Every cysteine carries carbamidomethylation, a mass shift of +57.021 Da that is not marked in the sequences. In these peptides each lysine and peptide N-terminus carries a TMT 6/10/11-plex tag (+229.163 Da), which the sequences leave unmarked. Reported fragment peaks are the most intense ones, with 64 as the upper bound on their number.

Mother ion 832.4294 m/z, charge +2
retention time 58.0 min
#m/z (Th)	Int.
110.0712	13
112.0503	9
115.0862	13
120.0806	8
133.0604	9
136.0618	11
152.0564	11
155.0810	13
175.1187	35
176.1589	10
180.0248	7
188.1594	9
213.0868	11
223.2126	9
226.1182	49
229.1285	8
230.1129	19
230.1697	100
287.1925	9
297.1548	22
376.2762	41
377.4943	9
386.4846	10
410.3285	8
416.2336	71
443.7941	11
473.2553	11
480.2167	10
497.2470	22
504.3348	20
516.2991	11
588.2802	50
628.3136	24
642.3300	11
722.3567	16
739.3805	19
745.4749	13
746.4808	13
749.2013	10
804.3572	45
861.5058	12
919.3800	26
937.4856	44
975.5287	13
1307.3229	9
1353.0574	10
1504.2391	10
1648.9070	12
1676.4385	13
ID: GGEDTN(deam)DLQQK (confidence 98%)
Mods: deamidation on N6
Molecular formula: C63[13C]8H116N16[15N]2O27
Monoisotopic mass: 1662.8466 Da
Precursor error: -1.4 ppm
Intensity explained: 34%
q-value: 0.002
Residues the ladder does not order: G2-E3, L8-Q9
Marked peaks: 230.1697 intact tag | 287.1925 b1 | 376.2762 y1 | 473.2553 b3 | 504.3348 y2 | 588.2802 b4 | 745.4749 y4 | 804.3572 b6 | 919.3800 b7 | 975.5287 y6

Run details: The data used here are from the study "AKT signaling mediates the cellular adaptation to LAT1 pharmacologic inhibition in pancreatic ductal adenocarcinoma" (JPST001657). Sample species: Homo sapiens. The sample: strain: MIA PaCa-2; material: cells. Digestion of the proteins employed trypsin. Instrument | Q Exactive.